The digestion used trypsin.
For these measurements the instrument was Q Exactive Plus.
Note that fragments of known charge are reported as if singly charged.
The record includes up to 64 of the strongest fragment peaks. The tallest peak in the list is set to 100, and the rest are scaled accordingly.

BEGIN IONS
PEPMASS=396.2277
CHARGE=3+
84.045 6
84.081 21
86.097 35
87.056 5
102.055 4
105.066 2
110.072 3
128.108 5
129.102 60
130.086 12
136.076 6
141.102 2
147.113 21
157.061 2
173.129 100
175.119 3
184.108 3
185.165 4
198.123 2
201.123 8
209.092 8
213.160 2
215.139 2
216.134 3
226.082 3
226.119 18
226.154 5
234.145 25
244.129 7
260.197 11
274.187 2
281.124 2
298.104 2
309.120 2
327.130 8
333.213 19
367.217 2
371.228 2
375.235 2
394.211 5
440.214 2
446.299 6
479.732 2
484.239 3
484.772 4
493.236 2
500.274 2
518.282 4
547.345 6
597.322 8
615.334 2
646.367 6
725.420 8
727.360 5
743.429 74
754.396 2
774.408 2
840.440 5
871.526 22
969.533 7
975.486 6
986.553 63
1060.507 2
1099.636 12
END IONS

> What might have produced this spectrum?
SIDKPKEELK (prob. 0.99)

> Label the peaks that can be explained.
84.045 (immonium E-H2O), 84.081 (immonium K-NH3), 86.097 (immonium L/I), 102.055 (immonium E), 129.102 (y1-H2O), 130.086 (y1-NH3), 147.113 (y1), 173.129 (a2), 201.123 (b2), 216.134 (internal DK-CO), 226.154 (internal KP), 244.129 (internal DK), 260.197 (y2), 367.217 (y9+++), 371.228 (y3-H2O), 484.239 (internal PKEE), 484.772 (y8-H2O++), 500.274 (y4-H2O), 518.282 (y4), 597.322 (internal PKEEL), 725.420 (y6-H2O), 743.429 (y6), 871.526 (y7), 969.533 (y8-NH3), 986.553 (y8), 1099.636 (y9)